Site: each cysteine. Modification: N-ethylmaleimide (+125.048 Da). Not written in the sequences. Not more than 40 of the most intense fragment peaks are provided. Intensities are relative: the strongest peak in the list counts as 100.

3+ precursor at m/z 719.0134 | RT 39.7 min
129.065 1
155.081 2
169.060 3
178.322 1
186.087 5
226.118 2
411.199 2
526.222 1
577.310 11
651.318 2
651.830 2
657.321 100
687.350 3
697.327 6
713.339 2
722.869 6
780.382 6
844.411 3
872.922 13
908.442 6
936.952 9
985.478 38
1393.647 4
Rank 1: GQPGAGQDAASAAGARPDPFASR (prob. 0.90)
Bond coverage: 10 of 22; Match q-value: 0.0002; Precursor neutral mass: 2154.018 Da; Stretches of unproven order: G1-Q2, S11-D18, P19-R23
Fragment matches:
129.065 1 internal GA
155.081 2 internal PG
169.060 3 b2-NH3
178.322 1 ?
186.087 5 b2
226.118 2 internal QP
411.199 2 b5
526.222 1 ?
577.310 11 y5
651.318 2 ?
651.830 2 y13(2+)
657.321 100 y21(3+)
687.350 3 y14(2+)
697.327 6 ?
713.339 2 precursor-NH3(3+)
722.869 6 y15(2+)
780.382 6 y16(2+)
844.411 3 y17(2+)
872.922 13 y18(2+)
908.442 6 y19(2+)
936.952 9 y20(2+)
985.478 38 y21(2+)
1393.647 4 ?

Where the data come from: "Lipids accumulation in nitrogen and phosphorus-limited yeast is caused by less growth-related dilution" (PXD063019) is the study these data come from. Organisms in this study: Yarrowia lipolytica and Rhodotorula toruloides. Sample conditions: strain: IFO0880; material: cells; method: label-free data-dependent acquisition, Orbitrap Fusion Lumos. Enzymatic digestion was performed using trypsin. The peptide ions were fragmented by HCD.